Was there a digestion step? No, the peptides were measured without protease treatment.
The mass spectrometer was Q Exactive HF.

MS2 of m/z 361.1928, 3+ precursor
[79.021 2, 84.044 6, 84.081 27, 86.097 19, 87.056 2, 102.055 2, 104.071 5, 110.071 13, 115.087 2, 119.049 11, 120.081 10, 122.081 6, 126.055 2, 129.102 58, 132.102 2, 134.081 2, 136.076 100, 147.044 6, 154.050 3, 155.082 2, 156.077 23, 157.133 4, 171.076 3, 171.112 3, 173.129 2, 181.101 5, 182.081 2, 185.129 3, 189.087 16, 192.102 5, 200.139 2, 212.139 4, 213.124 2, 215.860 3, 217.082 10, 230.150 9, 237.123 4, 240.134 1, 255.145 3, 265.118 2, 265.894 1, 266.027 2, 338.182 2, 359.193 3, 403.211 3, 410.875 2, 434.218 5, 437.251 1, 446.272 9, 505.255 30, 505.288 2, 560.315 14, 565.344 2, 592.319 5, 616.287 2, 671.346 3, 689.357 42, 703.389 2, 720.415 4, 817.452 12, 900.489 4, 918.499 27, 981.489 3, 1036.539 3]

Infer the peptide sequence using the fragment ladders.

The neutral mass of the precursor (m/z 361.1928, 3+) is 1080.557 Da.

y ladder from the C-terminus, baseline water + proton = 19.018:
y1 132.102: +113.084 = L/I
y? 446.272: +314.170 = possibly K + W
y? 560.315: +114.043 = N
y? 689.357: +129.042 = E
y? 817.452: +128.095 = K
y? 918.499: +101.047 = T
From the end of the y ladder to the whole peptide (MH+): 163.06 = Y

These steps get as far as YTKEN[314.170 Da]L, leaving the gaps open. Read L as L or I.

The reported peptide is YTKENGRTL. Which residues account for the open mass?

GRT weighs 314.170, for the gap of 314.170.
The whole peptide comes to 1080.556 Da, against 1080.557 measured.

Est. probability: 99%
Peak assignments: 84.044 = E-18 immonium, 84.081 = K-17 immonium, 86.097 = L/I immonium, 87.056 = N immonium, 102.055 = E immonium, 132.102 = y1, 136.076 = Y immonium, 212.139 = internal TK-18, 230.150 = internal TK, 237.123 = a2, 265.118 = b2, 359.193 = internal TKE, 446.272 = y4, 560.315 = y5, 671.346 = y6-18, 689.357 = y6, 817.452 = y7, 900.489 = y8-18, 918.499 = y8